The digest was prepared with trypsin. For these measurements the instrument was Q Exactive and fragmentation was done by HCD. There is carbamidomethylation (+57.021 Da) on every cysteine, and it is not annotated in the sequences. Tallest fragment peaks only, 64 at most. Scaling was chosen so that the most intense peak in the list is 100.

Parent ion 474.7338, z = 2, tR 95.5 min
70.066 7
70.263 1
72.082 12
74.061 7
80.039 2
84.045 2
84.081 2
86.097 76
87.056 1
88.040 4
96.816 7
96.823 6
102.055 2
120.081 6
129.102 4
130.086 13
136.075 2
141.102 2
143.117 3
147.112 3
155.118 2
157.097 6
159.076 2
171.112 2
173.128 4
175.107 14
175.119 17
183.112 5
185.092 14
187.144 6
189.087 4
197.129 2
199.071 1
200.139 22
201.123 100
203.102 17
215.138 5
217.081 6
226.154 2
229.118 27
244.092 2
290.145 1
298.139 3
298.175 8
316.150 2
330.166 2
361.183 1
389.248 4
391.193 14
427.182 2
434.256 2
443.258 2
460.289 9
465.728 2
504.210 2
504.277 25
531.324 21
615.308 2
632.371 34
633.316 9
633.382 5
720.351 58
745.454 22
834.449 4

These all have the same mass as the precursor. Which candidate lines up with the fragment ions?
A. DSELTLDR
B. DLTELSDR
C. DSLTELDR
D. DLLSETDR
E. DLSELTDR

The answer is E. Count the b and y ions that match: 3 for A, 5 for B, 4 for C, 5 for D and 8 for E.

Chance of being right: 99%
Peak labels:
74.061	imm. T
84.045	imm. E-H2O
86.097	imm. L/I
88.040	a1
102.055	imm. E
175.119	y1
187.144	LT-CO internal
189.087	SE-CO internal
197.129	LT-H2O internal
199.071	SE-H2O internal
201.123	a2
215.138	LT internal
217.081	SE internal
229.118	b2
290.145	y2
298.139	b3-H2O
316.150	b3
330.166	LSE internal
391.193	y3
427.182	b4-H2O
465.728	p-H2O++
504.277	y4
615.308	y5-H2O
633.316	y5
720.351	y6